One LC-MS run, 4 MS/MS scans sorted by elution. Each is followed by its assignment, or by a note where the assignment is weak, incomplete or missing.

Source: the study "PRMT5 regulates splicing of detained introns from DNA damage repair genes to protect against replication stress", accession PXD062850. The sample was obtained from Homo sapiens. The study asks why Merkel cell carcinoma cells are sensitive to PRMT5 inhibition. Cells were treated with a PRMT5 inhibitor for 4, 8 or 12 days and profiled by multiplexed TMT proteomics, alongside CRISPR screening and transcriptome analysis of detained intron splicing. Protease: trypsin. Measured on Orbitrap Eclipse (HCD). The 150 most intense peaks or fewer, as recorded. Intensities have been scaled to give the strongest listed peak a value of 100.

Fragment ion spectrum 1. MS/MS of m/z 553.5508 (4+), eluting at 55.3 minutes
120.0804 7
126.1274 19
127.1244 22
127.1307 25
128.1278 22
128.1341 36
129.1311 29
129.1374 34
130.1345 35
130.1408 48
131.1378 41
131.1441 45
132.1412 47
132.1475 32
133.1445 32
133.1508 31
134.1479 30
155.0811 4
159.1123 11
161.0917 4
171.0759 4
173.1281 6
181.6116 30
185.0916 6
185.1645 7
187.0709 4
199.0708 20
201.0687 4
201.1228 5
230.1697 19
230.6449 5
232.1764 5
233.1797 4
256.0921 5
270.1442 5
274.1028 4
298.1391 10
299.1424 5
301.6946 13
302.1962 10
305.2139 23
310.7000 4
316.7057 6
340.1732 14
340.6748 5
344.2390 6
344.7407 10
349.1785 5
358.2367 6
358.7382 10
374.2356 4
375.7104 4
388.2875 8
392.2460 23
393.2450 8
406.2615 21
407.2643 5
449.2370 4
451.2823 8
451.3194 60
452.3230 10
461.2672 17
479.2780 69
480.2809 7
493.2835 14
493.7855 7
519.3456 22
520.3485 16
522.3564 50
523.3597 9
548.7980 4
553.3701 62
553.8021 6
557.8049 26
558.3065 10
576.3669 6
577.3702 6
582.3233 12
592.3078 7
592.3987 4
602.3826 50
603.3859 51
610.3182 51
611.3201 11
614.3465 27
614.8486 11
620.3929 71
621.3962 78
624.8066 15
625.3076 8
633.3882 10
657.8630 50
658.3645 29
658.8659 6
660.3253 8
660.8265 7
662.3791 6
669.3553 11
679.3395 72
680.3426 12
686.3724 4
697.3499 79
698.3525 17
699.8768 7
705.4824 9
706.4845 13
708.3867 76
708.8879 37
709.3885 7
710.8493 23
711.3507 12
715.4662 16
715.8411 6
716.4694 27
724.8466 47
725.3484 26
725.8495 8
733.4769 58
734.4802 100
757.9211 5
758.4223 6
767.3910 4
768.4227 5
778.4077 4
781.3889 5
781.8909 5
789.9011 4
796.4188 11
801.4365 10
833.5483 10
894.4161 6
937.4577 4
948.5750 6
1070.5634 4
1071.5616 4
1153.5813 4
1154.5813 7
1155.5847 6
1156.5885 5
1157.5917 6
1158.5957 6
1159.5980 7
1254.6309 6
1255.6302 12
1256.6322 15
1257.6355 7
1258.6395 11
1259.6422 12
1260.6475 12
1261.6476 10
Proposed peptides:
1. [TMTpro]-SSMSVTSLEAELQAK[TMTpro] with a sodium ion in place of a proton (+21.982 Da) (unlocalised) (confidence 0.90)
Assignments:
451.3194,y1
522.3564,y2
493.2835,y6^2
557.8049,y7^2
614.3465,y8^2
657.8630,y9^2
708.3867,y10^2
757.9211,y11^2
801.4365,y12^2
392.2460,b1
479.2780,b2
610.3182,b3
697.3499,b4
796.4188,b5
633.3882,y3-NH3
548.7980,y7-H2O^2
699.8768,y10-NH3^2
461.2672,b2-H2O
592.3078,b3-H2O
679.3395,b4-H2O
778.4077,b5-H2O
451.2823,a2
582.3233,a3
669.3553,a4
768.4227,a5
305.2139,whole tag
126.1274,reporter ion
127.1244,reporter ion
127.1307,reporter ion
128.1278,reporter ion
128.1341,reporter ion
129.1311,reporter ion
129.1374,reporter ion
130.1345,reporter ion
130.1408,reporter ion
131.1378,reporter ion
131.1441,reporter ion
132.1412,reporter ion
132.1475,reporter ion
133.1445,reporter ion
133.1508,reporter ion
134.1479,reporter ion
452.3230,y1 isotope
480.2809,b2 isotope
493.7855,y6^2 isotope
523.3597,y2 isotope
558.3065,y7^2 isotope
611.3201,b3 isotope
614.8486,y8^2 isotope
658.3645,y9^2 isotope
658.8659,y9^2 2nd isotope
680.3426,b4-H2O isotope
698.3525,b4 isotope
708.8879,y10^2 isotope
709.3885,y10^2 2nd isotope
758.4223,y11^2 isotope

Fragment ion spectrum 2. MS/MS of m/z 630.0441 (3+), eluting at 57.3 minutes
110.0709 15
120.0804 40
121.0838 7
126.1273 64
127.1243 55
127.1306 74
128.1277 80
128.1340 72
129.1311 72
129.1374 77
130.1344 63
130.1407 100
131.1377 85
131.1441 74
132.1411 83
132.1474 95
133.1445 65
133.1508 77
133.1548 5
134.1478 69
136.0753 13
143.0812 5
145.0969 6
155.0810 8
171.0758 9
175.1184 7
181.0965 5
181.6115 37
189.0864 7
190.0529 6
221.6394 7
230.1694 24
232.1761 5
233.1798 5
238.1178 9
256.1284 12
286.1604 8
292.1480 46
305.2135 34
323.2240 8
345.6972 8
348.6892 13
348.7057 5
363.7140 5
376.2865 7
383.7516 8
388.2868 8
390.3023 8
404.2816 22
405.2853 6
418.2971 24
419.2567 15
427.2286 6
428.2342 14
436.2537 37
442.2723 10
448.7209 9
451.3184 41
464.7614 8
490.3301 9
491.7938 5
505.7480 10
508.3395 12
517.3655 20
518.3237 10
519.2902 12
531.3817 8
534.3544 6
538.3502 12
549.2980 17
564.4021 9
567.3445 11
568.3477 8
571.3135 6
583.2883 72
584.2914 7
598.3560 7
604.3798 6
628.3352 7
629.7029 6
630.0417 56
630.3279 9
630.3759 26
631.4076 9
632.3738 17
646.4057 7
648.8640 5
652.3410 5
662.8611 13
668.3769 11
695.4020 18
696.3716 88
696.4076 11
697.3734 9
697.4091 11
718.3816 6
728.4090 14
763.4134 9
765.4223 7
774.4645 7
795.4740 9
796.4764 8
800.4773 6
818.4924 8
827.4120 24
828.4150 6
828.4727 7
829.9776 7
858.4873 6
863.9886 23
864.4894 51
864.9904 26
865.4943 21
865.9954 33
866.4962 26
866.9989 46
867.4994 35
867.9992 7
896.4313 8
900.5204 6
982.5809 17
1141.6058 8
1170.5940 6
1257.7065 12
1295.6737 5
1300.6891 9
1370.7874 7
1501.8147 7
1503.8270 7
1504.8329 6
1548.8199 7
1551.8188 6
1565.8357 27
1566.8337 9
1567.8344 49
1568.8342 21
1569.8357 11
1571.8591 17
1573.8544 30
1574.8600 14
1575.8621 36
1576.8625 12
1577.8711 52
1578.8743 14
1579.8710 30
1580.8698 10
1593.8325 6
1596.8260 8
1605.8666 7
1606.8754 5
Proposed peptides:
1. [TMTpro]-NVIFQPVAELK[TMTpro], carrying a sodium ion in place of a proton (+21.982 Da) at an undetermined site (confidence 0.40)
2. anything else (confidence 0.60)
Assignments:
451.3184,y1
564.4021,y2
982.5809,y6
491.7938,y6^2
1257.7065,y8
1370.7874,y9
419.2567,b1
518.3237,b2
697.4091,y3-H2O
490.3301,a2
630.0417,prec^3
120.0804,immonium F
305.2135,whole tag
126.1273,reporter ion
127.1243,reporter ion
127.1306,reporter ion
128.1277,reporter ion
128.1340,reporter ion
129.1311,reporter ion
129.1374,reporter ion
130.1344,reporter ion
130.1407,reporter ion
131.1377,reporter ion
131.1441,reporter ion
132.1411,reporter ion
132.1474,reporter ion
133.1445,reporter ion
133.1508,reporter ion
133.1548,reporter ion
134.1478,reporter ion
121.0838,immonium F isotope
630.3759,prec^3 isotope

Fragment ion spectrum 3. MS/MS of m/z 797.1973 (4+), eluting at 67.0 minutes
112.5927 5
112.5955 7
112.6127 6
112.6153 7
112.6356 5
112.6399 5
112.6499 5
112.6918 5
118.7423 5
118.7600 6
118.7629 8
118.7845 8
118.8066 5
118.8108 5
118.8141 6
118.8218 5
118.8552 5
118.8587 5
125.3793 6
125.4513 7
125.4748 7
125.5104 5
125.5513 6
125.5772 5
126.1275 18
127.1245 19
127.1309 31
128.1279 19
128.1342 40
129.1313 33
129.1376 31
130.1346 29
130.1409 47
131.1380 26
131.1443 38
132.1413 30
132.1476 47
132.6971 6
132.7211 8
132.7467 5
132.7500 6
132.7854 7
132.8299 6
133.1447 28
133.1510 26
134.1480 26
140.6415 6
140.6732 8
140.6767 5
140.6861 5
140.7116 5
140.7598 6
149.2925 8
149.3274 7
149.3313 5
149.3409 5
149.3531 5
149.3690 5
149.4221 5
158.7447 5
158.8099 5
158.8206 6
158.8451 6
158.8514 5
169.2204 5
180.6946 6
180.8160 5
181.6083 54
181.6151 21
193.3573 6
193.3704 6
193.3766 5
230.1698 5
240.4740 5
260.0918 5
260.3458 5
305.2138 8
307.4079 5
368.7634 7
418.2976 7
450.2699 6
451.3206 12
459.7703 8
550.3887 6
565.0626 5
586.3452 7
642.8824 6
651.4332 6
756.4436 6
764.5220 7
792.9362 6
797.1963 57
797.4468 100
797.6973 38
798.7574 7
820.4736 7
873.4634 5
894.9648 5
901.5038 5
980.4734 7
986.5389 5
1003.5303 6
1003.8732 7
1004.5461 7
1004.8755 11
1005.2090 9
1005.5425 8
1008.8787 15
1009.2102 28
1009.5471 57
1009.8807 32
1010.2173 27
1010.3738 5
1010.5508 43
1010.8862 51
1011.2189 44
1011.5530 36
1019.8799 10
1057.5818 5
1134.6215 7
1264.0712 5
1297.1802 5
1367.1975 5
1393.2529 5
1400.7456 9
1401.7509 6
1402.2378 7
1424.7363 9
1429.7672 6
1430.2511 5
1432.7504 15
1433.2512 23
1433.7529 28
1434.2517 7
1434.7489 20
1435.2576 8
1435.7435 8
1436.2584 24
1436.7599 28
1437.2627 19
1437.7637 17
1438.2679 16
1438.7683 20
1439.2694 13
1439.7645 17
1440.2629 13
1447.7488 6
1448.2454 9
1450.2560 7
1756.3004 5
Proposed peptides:
1. [TMTpro]-LSQERPGVLLNQFPC[Carbamidomethyl]ENLLTVK[TMTpro] + a sodium ion in place of a proton (+21.982 Da) (site open) (confidence 0.40)
2. anything else (confidence 0.60)
Assignments:
451.3206,y1
550.3887,y2
651.4332,y3
764.5220,y4
894.9648,y12^2
1057.5818,y15^2
1134.6215,y17^2
418.2976,b1
459.7703,b5^2
586.3452,b8^2
642.8824,b9^2
756.4436,b11^2
820.4736,b12^2
901.5038,b5-NH3
792.9362,prec-NH3^4
797.1963,prec^4
305.2138,whole tag
126.1275,reporter ion
127.1245,reporter ion
127.1309,reporter ion
128.1279,reporter ion
128.1342,reporter ion
129.1313,reporter ion
129.1376,reporter ion
130.1346,reporter ion
130.1409,reporter ion
131.1380,reporter ion
131.1443,reporter ion
132.1413,reporter ion
132.1476,reporter ion
133.1447,reporter ion
133.1510,reporter ion
134.1480,reporter ion
797.4468,prec^4 isotope
797.6973,prec^4 2nd isotope

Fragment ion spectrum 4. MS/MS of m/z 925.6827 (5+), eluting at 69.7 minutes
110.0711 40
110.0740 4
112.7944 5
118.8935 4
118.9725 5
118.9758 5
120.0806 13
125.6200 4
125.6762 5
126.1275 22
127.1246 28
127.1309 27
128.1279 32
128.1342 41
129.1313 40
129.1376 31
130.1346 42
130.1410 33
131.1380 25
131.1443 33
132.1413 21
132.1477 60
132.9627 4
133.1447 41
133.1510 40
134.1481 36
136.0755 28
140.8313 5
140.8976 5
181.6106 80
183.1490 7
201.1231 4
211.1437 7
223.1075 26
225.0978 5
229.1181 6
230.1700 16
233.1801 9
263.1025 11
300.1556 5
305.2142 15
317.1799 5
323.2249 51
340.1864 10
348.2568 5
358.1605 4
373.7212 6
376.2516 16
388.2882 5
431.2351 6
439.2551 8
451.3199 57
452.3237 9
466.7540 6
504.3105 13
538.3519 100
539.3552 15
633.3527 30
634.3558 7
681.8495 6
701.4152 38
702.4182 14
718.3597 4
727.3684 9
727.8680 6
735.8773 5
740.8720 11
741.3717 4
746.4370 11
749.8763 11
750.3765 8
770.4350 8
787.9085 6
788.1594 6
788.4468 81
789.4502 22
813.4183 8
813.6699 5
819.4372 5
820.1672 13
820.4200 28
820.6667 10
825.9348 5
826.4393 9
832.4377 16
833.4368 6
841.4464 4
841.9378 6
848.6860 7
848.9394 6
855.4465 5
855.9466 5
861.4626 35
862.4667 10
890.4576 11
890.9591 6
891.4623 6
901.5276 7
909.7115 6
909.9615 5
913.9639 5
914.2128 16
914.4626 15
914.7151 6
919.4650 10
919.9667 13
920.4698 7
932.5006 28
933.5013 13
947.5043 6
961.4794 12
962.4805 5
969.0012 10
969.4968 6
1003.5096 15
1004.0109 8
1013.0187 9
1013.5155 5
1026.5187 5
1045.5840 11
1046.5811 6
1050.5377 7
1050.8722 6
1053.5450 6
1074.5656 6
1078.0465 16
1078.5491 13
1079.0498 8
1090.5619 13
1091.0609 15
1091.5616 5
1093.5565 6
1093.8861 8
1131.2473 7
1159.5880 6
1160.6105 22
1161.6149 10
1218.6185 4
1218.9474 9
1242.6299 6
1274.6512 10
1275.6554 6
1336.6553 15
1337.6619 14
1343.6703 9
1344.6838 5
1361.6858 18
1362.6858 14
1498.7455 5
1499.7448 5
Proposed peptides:
1. [TMTpro]-QGHSHSADWWSYGVLM[Oxidation]FEMLTGSLPFQGK[TMTpro]DRK[TMTpro] (confidence 0.30)
2. [TMTpro]-VSWSPAEDHNAPIEK[TMTpro]YDIEFEDK[TMTpro]EMAPEK[TMTpro] at M+3 (confidence 0.05)
3. anything else (confidence 0.65)
The evidence is split between these peptides.
Assignments for the leading candidate:
451.3199,y1
110.0711,immonium H
120.0806,immonium F
136.0755,immonium Y
305.2142,whole tag
126.1275,reporter ion
127.1246,reporter ion
127.1309,reporter ion
128.1279,reporter ion
128.1342,reporter ion
129.1313,reporter ion
129.1376,reporter ion
130.1346,reporter ion
130.1410,reporter ion
131.1380,reporter ion
131.1443,reporter ion
132.1413,reporter ion
132.1477,reporter ion
133.1447,reporter ion
133.1510,reporter ion
134.1481,reporter ion
452.3237,y1 isotope